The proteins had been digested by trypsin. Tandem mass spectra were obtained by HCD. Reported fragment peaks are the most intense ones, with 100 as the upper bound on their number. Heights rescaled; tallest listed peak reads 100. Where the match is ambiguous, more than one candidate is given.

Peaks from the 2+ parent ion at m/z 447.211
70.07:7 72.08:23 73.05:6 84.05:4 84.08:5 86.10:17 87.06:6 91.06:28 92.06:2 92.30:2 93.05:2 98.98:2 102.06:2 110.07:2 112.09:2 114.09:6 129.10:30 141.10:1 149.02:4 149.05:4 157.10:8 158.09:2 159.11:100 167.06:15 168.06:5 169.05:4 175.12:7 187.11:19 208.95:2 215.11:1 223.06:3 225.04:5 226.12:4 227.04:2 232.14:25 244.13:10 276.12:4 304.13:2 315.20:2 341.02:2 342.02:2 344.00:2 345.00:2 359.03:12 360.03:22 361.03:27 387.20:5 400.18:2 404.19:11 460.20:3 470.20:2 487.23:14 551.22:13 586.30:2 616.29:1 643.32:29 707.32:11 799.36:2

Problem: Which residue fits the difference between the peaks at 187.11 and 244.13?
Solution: Gap 57.02: glycine (G), residue mass 57.02.

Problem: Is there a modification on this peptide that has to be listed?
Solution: Yes, modified as follows: oxidation on M5.

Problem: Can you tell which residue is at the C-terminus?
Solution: Arginine, R.

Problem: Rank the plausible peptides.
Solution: SVGVM[Oxidation]GDGR
Confidence in the match: secure, 99%
Not ruled out: nothing close

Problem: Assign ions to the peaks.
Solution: a2 = 159.11, VG-CO internal = 129.10, y7-CH4SO = 643.32, y2 = 232.14, imm. V = 72.08, b2 = 187.11, y5-CH4SO = 487.23, y5 = 551.22, y4 = 404.19, y7 = 707.32, b3 = 244.13, VG internal = 157.10, y1 = 175.12, b3-H2O = 226.12, y5²⁺ = 276.12, y6-CH4SO = 586.30, y1-NH3 = 158.09, imm. R-NH3 = 112.09, GVM[Oxidation] internal = 304.13, y2-NH3 = 215.11